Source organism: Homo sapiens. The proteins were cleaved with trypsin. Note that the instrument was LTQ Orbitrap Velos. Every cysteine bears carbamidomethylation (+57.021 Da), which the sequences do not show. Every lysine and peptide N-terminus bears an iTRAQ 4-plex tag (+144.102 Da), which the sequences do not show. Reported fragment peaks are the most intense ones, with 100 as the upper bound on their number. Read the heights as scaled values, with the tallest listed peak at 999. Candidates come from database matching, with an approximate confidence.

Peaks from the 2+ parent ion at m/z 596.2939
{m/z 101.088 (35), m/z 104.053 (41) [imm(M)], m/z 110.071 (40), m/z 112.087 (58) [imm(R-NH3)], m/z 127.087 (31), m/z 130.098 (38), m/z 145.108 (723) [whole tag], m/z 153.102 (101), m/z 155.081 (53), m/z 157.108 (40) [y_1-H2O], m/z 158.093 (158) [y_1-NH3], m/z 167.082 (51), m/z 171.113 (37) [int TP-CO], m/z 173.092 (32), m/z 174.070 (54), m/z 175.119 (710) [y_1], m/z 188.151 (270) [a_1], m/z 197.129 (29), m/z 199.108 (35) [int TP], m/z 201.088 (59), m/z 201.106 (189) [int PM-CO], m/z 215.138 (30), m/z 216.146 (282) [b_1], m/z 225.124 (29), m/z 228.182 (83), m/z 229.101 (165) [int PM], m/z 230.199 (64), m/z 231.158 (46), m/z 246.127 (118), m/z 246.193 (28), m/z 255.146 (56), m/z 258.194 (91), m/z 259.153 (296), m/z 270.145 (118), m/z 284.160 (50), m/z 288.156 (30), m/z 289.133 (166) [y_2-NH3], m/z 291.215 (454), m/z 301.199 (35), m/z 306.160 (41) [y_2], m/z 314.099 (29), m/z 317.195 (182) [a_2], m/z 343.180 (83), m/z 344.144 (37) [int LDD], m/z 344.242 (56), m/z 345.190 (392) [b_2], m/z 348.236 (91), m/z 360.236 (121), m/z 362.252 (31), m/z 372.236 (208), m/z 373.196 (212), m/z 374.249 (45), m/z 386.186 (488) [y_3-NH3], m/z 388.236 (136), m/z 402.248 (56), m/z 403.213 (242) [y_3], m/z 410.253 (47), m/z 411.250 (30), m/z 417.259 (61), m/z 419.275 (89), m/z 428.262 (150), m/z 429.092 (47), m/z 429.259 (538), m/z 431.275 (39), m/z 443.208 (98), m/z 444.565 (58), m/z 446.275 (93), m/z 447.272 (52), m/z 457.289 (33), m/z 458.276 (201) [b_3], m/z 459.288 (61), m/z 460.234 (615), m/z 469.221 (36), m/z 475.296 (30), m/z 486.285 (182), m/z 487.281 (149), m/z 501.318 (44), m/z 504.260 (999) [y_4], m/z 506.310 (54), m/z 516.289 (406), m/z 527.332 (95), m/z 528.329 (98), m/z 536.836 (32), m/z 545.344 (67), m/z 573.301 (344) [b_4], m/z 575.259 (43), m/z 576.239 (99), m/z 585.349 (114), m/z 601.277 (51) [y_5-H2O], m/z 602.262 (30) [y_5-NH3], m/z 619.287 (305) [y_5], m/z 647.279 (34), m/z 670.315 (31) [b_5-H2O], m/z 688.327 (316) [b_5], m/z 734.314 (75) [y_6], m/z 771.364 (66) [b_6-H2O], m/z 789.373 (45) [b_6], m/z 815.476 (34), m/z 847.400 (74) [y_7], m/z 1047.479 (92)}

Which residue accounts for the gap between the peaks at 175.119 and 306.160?
Gap 131.041: methionine (M), residue mass 131.040.

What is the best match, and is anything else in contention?
1. AELDDTPMR	secure, 99%

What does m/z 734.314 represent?
The peak at m/z 734.314 is y_6: the last 6 residues (DDTPMR), charge 1+.

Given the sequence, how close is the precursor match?
Theory gives m/z 596.2934; the error is then +0.8 ppm.

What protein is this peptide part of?
Splicing factor, proline- and glutamine-rich (SFPQ, P23246), residues 350 to 358.

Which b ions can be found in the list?
b1, b2, b3, b4, b5 and b6.